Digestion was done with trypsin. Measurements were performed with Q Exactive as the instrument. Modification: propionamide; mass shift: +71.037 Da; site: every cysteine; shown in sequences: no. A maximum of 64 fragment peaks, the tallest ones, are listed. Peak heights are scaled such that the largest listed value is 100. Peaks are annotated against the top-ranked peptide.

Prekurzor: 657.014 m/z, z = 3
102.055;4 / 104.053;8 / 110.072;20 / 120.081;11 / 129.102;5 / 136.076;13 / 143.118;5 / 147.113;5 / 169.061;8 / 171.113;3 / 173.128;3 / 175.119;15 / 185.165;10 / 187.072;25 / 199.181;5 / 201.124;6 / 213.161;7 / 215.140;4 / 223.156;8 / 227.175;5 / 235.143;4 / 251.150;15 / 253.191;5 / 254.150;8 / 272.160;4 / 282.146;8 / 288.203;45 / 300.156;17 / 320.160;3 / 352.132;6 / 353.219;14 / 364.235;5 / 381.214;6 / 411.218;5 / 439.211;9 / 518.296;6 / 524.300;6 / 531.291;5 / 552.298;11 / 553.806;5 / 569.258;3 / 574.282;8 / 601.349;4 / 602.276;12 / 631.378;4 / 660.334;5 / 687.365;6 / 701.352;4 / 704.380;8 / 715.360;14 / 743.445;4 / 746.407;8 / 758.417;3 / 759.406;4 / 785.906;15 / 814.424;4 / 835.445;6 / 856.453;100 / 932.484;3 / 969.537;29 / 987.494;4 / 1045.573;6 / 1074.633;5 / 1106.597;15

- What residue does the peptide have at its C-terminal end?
  Arginine, i.e. R.

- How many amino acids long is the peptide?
  17 amino acid residues.

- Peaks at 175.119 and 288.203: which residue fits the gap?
  The separation is 113.084, consistent with leucine or isoleucine (L/I) at residue mass 113.084.

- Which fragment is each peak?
  y_1 +R at 175.119, y_2 +I at 288.203, y_4 +QD at 531.291, y_5 +E at 660.334, y_6 +V at 759.406, y_7 +P at 856.453, y_8 +L at 969.537, y_9 +H at 1106.597, y_9^2+ at 553.806, y_12^2+ +GML at 704.380, y_13^2+ +Y at 785.906, y_14^2+ +V at 835.445, b_2 +EG at 187.072, b_3 +L at 300.156, b_2-H2O at 169.061, b_3-H2O at 282.146, b_4-H2O at 381.214, a_1 at 102.055, a_3 at 272.160, GL-CO internal at 143.118, GL internal at 171.113, LV-CO internal at 185.165, LV internal at 213.161, LH-CO internal at 223.156, LH internal at 251.150, VYG internal at 320.160, YGM internal at 352.132, LHL internal at 364.235, GMLH internal at 439.211, PVEQD internal at 569.258, imm. M at 104.053, imm. H at 110.072, imm. Y at 136.076

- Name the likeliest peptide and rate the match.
  - EGLVYGMLHLPVEQDIR [almost certain, 99%]

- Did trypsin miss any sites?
  No missed cleavages.

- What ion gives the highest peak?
  mz=856.453; ion=y_7; description=the last 7 residues (PVEQDIR), charge 1+

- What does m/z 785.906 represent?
  The peak at m/z 785.906 is the ion y_13^2+, which here means the last 13 residues (YGMLHLPVEQDIR), charge 2+.

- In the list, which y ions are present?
  y1, y2, y4, y5, y6, y7, y8, y9, y12, y13 and y14.